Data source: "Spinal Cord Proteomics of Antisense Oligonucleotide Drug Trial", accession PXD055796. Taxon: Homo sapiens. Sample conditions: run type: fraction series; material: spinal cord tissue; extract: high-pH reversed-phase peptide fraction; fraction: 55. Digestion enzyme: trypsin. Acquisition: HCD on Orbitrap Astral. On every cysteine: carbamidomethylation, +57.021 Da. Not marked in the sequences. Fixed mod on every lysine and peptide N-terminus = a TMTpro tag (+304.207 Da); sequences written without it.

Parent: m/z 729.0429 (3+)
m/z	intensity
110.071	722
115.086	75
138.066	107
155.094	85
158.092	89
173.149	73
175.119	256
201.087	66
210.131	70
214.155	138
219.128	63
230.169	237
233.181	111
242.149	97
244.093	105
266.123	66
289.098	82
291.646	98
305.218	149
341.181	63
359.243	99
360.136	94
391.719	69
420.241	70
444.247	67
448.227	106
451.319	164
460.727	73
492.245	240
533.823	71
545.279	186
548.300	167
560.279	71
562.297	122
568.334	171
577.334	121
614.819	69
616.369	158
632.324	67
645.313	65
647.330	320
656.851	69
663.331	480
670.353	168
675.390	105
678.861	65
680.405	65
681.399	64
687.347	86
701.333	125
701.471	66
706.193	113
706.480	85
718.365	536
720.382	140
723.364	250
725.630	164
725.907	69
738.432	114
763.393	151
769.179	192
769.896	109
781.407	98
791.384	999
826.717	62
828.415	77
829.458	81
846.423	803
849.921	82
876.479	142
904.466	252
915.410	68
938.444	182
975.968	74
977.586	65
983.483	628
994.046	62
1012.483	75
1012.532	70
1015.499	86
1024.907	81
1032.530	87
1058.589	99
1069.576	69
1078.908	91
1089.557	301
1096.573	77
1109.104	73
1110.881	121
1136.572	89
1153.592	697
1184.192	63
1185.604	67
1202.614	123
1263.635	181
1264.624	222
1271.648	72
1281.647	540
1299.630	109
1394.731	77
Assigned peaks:
| m/z | ion |
|---|---|
| 175.119 | y1 +R |
| 359.243 | y3 +LA |
| 647.330 | y5 +CQ |
| 718.365 | y6 +A |
| 846.423 | y7 +Q |
| 983.483 | y8 +H |
| 492.245 | y8 2+ |
| 1096.573 | y9 +L |
| 1153.592 | y10 +G |
| 1281.647 | y11 +Q |
| 1394.731 | y12 +I |
| 548.300 | b2 +NE |
| 663.331 | b3 +D |
| 791.384 | b4 +Q |
| 904.466 | b5 +I |
| 1032.530 | b6 +Q |
| 1089.557 | b7 +G |
| 670.353 | b9 2+ +LH |
| 769.896 | b11 2+ +QA |
| 849.921 | b12 2+ +C |
| 158.092 | y1-NH3 |
| 701.333 | y6-NH3 |
| 1136.572 | y10-NH3 |
| 1264.624 | y11-NH3 |
| 645.313 | b3-H2O |
| 1015.499 | b6-NH3 |
| 1185.604 | b8-NH3 |
| 763.393 | a4 |
| 876.479 | a5 |
| 723.364 | p-NH3 3+ |
| 214.155 | int(QI-CO) |
| 242.149 | int(QI) |
| 244.093 | int(DQ) |
| 266.123 | int(HQ) |
| 289.098 | int(CQ) |
| 360.136 | int(QAC) |
| 110.071 | imm H |
Candidate peptides:
#1 NEDQIQGLHQACQLAR (prob. 99%)
Modified residues: only the fixed ones
Molecular formula: C84[13C]7H150N28[15N]2O30S
Bond coverage: 13 of 15
Source protein: Methionine aminopeptidase 1D, mitochondrial (METAP1D, Q6UB28)
Position in protein: 90-105
Order taken from the database: N1-E2, L14-A15